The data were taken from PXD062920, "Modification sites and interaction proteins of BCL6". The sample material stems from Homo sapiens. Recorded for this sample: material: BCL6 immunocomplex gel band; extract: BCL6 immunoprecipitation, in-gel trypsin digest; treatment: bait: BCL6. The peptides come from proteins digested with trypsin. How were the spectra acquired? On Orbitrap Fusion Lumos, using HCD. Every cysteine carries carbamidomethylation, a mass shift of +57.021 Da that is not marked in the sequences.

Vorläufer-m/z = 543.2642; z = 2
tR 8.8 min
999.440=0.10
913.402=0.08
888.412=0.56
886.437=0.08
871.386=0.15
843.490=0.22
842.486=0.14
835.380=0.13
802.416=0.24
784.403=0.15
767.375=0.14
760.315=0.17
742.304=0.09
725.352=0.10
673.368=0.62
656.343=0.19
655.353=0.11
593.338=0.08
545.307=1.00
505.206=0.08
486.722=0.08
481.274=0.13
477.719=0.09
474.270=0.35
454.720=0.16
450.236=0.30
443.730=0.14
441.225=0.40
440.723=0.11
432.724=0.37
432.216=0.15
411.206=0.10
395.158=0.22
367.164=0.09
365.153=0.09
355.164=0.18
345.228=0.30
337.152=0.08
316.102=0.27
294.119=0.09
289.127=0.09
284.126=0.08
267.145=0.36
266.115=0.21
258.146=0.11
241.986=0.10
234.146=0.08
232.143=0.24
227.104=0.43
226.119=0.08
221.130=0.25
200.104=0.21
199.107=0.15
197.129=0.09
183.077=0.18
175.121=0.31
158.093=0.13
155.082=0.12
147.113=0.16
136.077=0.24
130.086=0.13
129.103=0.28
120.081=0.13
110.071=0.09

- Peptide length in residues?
  It contains 10 residues.

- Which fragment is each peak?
  175.121: y1 +R, 232.143: y2 +G, 345.228: y3 +L, 474.270: y4 +E, 545.307: y5 +A, 673.368: y6 +Q, 802.416: y7 +E, 450.236: y8^2 +P, 284.126: b3 +EGP, 158.093: y1-NH3, 655.353: y6-H2O, 656.343: y6-NH3, 784.403: y7-H2O, 441.225: y8-H2O^2, 266.115: b3-H2O, 395.158: b4-H2O, 337.152: int(PEQ-H2O), 355.164: int(PEQ)

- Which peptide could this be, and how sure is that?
  - EGPEQAELGR (prob. 99%)

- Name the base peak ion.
  The peak at m/z 545.307 is y5: the last 5 residues (AELGR), charge 1+.

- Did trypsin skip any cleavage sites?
  Missed cleavages: none.

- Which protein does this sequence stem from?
  B-cell lymphoma 6 protein (BCL6, P41182), residues 393 to 402.